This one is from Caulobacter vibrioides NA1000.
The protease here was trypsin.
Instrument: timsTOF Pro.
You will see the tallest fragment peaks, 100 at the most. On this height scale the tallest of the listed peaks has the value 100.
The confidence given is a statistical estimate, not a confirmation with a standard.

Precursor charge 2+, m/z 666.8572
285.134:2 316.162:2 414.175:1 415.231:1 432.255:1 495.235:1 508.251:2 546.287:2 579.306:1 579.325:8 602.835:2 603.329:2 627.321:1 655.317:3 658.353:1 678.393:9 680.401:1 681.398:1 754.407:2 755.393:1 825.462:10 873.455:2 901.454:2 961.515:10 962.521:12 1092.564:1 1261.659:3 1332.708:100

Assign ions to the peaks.
| m/z | ion |
|---|---|
| 432.255 | y4 |
| 579.325 | y5 |
| 678.393 | y6 |
| 825.462 | y7 |
| 962.521 | y8 |
| 546.287 | y9^2+ |
| 602.835 | y10^2+ |
| 1261.659 | y11 |
| 508.251 | b5 |
| 655.317 | b6 |
| 901.454 | b8 |
| 316.162 | y3-17 |
| 415.231 | y4-17 |
| 627.321 | a6 |
| 658.353 | precursor-17^2+ |
| 1332.708 | precursor |
| 414.175 | internal EHF |

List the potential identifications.
AGIEHFVFVTGR (0.99)

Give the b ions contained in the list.
b5, b6 and b8.

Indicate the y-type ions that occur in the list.
y4, y5, y6, y7, y8, y9, y10 and y11.

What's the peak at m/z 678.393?
m/z 678.393 = y6; the last 6 residues (VFVTGR), charge 1+.